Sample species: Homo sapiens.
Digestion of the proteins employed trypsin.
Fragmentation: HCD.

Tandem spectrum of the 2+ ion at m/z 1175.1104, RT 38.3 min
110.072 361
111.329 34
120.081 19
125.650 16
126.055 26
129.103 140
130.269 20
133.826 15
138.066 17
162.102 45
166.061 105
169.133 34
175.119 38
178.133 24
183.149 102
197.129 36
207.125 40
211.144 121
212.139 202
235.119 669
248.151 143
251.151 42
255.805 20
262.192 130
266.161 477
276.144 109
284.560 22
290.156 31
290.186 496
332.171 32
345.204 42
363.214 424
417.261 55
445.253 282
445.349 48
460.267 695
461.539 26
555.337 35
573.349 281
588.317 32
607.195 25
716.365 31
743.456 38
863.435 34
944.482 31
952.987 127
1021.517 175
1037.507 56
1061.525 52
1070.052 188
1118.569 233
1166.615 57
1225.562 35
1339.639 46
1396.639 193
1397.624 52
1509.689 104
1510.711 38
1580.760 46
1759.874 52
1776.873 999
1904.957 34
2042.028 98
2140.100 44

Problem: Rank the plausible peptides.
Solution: LPPHKPVALGNGMSSFQLNGER
P(correct): 99%

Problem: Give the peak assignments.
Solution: 110.072 -> immonium H | 120.081 -> immonium F | 169.133 -> internal PV-CO | 175.119 -> y1 | 183.149 -> a2 | 197.129 -> internal PV | 207.125 -> internal PH-CO | 211.144 -> b2 | 235.119 -> internal PH | 266.161 -> internal HK | 290.186 -> b3-H2O | 332.171 -> internal PPH | 363.214 -> internal PHK | 417.261 -> a4 | 445.253 -> b4 | 460.267 -> internal PPHK | 555.337 -> b5-H2O | 573.349 -> b5 | 588.317 -> y5 | 716.365 -> y6 | 863.435 -> y7 | 944.482 -> y18-NH3^2 | 952.987 -> y18^2 | 1021.517 -> y19^2 | 1037.507 -> y9 | 1061.525 -> y20-NH3^2 | 1070.052 -> y20^2 | 1118.569 -> y21^2 | 1166.615 -> p-NH3^2 | 1225.562 -> y11 | 1396.639 -> y13 | 1509.689 -> y14 | 1580.760 -> y15 | 1759.874 -> y17-NH3 | 1776.873 -> y17 | 1904.957 -> y18 | 2042.028 -> y19